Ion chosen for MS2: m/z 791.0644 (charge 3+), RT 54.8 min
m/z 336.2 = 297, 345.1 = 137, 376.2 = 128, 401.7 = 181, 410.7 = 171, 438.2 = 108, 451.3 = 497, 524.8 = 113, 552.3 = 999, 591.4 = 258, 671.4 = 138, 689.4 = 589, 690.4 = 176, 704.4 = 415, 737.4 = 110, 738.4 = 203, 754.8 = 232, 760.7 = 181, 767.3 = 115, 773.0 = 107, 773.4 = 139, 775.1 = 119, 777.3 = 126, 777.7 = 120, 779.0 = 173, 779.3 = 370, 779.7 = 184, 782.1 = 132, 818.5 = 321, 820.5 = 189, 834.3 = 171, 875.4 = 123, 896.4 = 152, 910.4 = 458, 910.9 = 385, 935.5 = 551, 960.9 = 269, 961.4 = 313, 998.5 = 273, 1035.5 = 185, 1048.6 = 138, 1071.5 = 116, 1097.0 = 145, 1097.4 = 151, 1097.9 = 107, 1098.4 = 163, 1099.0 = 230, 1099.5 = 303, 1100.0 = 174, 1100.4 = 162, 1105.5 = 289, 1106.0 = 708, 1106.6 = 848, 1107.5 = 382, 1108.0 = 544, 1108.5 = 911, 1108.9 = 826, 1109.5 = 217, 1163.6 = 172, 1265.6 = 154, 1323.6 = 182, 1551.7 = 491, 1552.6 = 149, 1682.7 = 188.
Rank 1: (tmtpro)-ASQINGC(cam)AGC(cam)IDMHTK(tmtpro) [almost certain, 99%]
PTMs: a TMTpro tag on the N-terminus, carbamidomethylation on C7, carbamidomethylation on C10 and a TMTpro tag on K16 | Elemental formula: C85[13C]14H165N25[15N]4O31S3 | Precursor mass error: -1.1 ppm | Intensity explained: 52% | Backbone bonds with an ion: 14 of 15 | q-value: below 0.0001 | From protein: 4-carboxymuconolactone decarboxylase domain/alkylhydroperoxidase AhpD family core domain protein (KY5_1100, A0A291Q3M5) | Precursor neutral mass: 2370.171 Da | Stretches of unproven order: S2-Q3
Fragment ions: 345.1 -> y3++ | 376.2 -> b1 | 410.7 -> y4++ | 438.2 -> b6++ | 451.3 -> y1 | 524.8 -> y6++ | 552.3 -> y2 | 591.4 -> b3 | 671.4 -> y3-H2O | 689.4 -> y3 | 690.4 -> y3 M+1 | 704.4 -> b4 | 767.3 -> b12-H2O++ | 777.3 -> y11++ | 818.5 -> b5 | 820.5 -> y4 | 834.3 -> y12++ | 875.4 -> b6 | 910.4 -> b14++ | 935.5 -> y5 | 961.4 -> b15++ | 998.5 -> y15++ | 1035.5 -> b7 | 1048.6 -> y6 | 1106.6 -> b8 | 1107.5 -> b8 M+1 | 1163.6 -> b9 | 1265.6 -> y8 | 1323.6 -> b10 | 1551.7 -> b12 | 1552.6 -> b12 M+1 | 1682.7 -> b13

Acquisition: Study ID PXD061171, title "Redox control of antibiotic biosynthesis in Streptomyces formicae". The sample derives from Streptomyces formicae. Experimental condition: material: whole-cell biomass; medium: SFM agar; time: 5 days growth. Protease for the digest: trypsin. The instrument in this experiment was Orbitrap Eclipse; ions were fragmented by CID. Fragment tolerance: 0.5 m/z.